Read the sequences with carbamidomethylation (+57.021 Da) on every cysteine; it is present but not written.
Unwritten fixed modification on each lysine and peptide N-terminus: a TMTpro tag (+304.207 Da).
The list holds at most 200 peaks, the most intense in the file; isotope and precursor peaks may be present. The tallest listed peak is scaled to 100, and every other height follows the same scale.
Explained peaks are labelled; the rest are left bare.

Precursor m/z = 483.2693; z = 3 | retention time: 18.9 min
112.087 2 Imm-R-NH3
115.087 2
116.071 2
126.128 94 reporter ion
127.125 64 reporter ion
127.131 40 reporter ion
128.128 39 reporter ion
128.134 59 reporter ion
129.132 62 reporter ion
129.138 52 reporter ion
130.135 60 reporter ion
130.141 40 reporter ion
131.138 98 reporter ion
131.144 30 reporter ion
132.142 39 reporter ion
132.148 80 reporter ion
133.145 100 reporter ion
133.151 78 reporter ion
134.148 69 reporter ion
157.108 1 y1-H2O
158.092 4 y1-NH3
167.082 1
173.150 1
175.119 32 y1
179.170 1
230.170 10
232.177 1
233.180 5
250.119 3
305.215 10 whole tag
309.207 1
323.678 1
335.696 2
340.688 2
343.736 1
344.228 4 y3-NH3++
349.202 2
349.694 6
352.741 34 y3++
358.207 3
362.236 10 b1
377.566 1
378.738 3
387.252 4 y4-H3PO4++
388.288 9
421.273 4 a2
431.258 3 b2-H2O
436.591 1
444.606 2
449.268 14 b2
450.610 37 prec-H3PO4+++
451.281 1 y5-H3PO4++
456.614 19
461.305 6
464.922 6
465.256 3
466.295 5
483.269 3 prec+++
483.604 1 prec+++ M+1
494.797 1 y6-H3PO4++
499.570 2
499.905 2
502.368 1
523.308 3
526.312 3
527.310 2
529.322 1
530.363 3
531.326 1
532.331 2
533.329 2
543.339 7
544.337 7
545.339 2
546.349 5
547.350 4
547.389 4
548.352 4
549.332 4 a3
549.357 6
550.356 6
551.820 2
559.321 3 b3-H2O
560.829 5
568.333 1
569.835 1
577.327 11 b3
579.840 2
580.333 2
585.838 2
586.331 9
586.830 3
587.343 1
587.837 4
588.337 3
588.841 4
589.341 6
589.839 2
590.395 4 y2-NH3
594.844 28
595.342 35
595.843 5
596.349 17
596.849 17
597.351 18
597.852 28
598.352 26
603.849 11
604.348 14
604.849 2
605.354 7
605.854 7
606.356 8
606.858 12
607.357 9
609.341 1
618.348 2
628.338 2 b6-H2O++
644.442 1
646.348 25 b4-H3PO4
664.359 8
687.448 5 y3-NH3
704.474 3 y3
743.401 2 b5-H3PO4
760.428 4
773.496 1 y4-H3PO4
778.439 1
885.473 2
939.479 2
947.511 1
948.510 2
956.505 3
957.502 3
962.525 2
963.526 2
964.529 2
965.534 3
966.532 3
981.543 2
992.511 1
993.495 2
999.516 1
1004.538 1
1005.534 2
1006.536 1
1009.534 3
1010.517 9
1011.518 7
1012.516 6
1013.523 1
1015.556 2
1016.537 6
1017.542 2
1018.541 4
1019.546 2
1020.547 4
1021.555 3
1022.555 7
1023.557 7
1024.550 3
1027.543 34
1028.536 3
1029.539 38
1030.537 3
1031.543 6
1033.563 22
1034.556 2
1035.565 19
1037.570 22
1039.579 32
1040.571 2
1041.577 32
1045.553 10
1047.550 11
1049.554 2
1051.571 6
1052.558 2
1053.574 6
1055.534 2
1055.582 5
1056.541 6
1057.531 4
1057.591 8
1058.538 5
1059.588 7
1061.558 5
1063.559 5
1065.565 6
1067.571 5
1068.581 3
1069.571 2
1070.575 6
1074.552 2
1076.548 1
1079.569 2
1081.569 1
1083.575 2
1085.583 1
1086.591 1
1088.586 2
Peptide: GSQS(ph)PKR
Confidence: 99%
Runners-up: none close
PTMs: phosphorylation on S4 | Formula: C46[13C]14H105N14[15N]4O20P | Explained intensity: 57% | From protein: Thyroid hormone receptor-associated protein 3 (THRAP3, Q9Y2W1) | Taxon: Homo sapiens | Measured neutral mass: 1446.786 Da | Order not fixed by the main ion series: P5-K6

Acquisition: Origin (species): Homo sapiens. Experimental condition: material: cortical organoids. Digest: trypsin. Run on Orbitrap Fusion Lumos, fragmented with HCD.